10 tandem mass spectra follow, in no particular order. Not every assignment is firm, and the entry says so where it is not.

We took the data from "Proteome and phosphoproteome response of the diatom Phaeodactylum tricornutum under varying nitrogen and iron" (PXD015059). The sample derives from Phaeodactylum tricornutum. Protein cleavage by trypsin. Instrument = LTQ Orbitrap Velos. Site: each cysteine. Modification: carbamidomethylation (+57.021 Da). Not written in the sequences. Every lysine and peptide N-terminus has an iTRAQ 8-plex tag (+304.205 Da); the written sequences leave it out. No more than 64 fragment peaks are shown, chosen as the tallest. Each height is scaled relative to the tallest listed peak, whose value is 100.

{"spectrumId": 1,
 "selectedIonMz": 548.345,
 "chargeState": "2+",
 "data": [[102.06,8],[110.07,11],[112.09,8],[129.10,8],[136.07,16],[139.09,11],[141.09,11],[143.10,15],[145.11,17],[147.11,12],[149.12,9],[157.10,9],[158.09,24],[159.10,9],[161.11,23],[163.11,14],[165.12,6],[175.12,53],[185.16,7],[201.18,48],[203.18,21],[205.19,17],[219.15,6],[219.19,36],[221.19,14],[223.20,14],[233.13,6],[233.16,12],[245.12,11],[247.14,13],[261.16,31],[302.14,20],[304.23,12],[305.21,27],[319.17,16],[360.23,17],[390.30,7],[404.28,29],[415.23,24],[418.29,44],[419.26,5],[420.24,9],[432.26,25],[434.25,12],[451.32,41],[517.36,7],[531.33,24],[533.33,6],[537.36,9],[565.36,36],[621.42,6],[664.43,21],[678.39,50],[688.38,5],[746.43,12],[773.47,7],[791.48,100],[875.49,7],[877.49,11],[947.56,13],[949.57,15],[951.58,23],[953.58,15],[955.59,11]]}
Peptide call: LFVIGSR (prob. 0.70)
Peaks accounted for: 112.09 -> immonium R-NH3 | 158.09 -> y1-NH3 | 175.12 -> y1 | 245.12 -> y2-NH3 | 302.14 -> y3-NH3 | 319.17 -> y3 | 360.23 -> internal FVI | 390.30 -> a1 | 415.23 -> y4-NH3 | 418.29 -> b1 | 432.26 -> y4 | 531.33 -> y5 | 537.36 -> a2 | 565.36 -> b2 | 664.43 -> b3 | 678.39 -> y6

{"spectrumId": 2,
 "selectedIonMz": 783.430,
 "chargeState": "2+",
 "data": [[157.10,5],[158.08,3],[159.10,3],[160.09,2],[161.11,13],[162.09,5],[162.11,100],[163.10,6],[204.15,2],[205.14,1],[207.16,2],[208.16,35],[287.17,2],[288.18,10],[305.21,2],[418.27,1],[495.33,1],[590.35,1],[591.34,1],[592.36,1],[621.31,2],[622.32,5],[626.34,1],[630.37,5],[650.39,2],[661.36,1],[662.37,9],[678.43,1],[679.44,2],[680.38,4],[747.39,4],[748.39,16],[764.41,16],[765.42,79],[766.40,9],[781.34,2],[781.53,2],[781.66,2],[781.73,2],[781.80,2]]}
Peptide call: no reliable match

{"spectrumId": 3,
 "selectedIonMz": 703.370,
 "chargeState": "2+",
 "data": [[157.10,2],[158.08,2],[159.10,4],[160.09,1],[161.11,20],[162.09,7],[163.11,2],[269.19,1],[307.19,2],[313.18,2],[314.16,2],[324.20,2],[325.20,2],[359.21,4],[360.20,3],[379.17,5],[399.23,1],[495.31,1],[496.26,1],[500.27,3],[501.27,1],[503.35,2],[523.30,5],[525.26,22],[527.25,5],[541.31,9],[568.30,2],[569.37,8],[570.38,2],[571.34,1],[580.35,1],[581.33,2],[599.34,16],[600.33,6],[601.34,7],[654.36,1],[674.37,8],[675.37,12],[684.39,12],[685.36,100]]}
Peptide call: none found

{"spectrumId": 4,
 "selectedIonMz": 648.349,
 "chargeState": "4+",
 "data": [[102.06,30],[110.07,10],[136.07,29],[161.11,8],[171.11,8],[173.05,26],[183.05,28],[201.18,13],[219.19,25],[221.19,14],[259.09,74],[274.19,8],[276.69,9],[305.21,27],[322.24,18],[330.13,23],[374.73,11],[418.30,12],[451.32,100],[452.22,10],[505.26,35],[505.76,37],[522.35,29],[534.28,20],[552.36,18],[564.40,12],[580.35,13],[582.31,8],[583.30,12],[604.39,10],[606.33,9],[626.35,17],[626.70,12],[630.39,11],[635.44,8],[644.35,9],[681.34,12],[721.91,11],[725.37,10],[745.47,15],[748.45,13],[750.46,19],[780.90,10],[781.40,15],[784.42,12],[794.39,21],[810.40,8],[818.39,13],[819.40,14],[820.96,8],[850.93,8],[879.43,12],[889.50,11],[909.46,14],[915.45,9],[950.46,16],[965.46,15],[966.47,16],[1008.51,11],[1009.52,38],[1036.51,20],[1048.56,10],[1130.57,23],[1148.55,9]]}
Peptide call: ATEGTDAPTPGYLYVDLAK (prob. 0.90)
Peaks accounted for: 102.06 -> immonium E | 136.07 -> immonium Y | 305.21 -> whole tag | 451.32 -> y1 | 522.35 -> y2 | 606.33 -> b3 | 635.44 -> y3 | 721.91 -> y10++ | 750.46 -> y4 | 820.96 -> y12++ | 879.43 -> b6 | 950.46 -> b7 | 1048.56 -> y17-H2O++ | 1130.57 -> b9-H2O | 1148.55 -> b9

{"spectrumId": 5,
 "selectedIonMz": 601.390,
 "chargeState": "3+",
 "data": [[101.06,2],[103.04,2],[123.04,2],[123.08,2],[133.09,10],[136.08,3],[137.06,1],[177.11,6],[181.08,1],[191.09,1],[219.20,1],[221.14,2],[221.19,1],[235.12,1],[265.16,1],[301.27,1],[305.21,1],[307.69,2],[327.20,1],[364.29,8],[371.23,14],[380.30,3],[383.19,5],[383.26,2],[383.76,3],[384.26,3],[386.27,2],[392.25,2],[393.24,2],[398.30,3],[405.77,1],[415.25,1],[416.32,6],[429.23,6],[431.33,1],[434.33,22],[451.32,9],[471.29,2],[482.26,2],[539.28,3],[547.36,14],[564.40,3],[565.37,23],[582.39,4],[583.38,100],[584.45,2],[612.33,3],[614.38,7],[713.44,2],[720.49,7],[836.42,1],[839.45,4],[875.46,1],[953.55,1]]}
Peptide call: unknown

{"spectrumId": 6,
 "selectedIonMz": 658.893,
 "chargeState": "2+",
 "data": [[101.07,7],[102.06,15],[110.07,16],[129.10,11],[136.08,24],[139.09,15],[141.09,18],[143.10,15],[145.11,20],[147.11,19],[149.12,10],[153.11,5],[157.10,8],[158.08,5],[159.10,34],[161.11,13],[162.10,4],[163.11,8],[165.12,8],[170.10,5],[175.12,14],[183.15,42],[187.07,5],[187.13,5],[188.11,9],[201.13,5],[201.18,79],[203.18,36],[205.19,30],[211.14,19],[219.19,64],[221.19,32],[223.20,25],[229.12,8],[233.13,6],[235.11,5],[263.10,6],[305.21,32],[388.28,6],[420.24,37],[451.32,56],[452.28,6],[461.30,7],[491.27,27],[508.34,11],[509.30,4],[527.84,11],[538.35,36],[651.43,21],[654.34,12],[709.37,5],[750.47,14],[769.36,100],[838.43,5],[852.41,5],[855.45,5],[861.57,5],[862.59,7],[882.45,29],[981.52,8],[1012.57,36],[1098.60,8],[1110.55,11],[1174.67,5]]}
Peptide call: not identified

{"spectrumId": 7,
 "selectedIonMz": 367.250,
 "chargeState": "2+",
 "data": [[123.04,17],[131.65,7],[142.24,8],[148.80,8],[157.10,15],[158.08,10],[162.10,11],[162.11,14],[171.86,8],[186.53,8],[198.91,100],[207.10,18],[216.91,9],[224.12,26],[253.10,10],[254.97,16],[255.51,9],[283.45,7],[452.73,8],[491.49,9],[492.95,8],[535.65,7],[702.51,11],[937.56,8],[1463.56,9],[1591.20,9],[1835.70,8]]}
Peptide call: unassigned

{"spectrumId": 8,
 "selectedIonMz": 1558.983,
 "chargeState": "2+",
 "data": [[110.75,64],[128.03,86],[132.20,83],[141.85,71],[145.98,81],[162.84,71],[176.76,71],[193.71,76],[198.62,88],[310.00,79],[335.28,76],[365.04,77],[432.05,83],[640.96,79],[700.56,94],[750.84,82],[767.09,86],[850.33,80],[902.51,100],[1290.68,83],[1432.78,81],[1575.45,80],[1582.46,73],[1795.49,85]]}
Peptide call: no reliable match

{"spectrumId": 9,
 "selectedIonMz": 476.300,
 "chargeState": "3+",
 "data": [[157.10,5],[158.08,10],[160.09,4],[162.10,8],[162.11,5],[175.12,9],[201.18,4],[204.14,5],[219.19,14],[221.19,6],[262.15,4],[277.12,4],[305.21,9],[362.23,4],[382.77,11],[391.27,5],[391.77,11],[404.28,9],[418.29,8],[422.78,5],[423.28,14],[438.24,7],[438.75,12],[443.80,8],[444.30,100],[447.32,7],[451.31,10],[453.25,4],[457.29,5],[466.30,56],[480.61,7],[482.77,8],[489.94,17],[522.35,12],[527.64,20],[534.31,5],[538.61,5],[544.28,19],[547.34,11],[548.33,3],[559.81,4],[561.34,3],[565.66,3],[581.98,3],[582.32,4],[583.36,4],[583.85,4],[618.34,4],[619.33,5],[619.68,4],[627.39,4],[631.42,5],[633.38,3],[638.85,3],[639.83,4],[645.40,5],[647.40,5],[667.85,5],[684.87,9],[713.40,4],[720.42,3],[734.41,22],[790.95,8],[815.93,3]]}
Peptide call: not identified

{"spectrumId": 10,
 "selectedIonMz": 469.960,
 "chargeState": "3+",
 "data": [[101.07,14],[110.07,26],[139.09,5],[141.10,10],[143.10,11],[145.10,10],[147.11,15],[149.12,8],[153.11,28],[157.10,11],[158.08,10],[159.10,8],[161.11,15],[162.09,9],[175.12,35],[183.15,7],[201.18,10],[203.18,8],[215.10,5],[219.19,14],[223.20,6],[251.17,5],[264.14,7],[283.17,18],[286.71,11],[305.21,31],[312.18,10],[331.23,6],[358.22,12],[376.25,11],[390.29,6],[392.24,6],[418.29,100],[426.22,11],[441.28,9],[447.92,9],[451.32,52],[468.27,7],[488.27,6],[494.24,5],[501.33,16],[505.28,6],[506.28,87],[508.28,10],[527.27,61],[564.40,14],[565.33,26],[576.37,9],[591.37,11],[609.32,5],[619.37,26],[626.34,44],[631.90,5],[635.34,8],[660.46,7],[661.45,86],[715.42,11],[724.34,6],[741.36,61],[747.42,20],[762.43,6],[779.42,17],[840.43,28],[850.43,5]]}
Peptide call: SNIQPLK (prob. 0.80); alternatively SNIQPIK (prob. 0.05)
Peaks accounted for (first sequence): 101.07 -> immonium Q | 305.21 -> whole tag | 331.23 -> y3++ | 392.24 -> b1 | 451.32 -> y1 | 488.27 -> b2-H2O | 506.28 -> b2 | 564.40 -> y2 | 591.37 -> a3 | 619.37 -> b3 | 661.45 -> y3 | 747.42 -> b4